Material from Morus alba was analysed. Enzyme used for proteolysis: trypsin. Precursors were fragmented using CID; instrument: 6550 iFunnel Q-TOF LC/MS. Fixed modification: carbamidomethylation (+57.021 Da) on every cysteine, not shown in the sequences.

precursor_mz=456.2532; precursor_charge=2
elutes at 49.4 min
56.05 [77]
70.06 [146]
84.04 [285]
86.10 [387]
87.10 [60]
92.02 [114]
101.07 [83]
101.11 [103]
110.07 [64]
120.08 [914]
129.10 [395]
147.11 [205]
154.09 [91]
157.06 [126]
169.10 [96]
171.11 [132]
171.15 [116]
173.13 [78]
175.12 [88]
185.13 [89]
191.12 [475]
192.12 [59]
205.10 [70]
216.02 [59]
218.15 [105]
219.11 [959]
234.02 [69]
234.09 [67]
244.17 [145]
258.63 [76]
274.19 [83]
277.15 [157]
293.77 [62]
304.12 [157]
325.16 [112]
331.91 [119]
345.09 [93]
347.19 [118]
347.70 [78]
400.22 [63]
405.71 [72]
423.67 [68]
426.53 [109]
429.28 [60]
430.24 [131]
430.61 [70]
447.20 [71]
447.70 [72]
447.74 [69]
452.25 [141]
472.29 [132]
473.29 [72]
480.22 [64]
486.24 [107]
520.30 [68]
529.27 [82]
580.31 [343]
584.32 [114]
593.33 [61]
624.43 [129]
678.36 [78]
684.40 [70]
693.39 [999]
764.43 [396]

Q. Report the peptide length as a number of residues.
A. 8 amino acid residues.

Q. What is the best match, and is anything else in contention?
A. FAIQSFAK (99%)

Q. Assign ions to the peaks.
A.
84.04: Q-17 immonium
86.10: L/I immonium
87.10: L/I immonium isotope
101.07: Q immonium
101.11: K immonium
120.08: F immonium
129.10: y1-18
147.11: y1
191.12: a2
218.15: y2
219.11: b2
347.19: y6(2+)
400.22: int(AIQS)
447.74: parent-17(2+)
452.25: y4
580.31: y5
693.39: y6
764.43: y7

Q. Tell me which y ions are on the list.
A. y1, y2, y4, y5, y6 and y7.

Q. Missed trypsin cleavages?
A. Zero.

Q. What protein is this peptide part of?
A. Mitochondrial pyruvate carrier (L484_012453, W9R8X9, Morus notabilis), residues 274 to 281.

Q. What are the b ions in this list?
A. b2.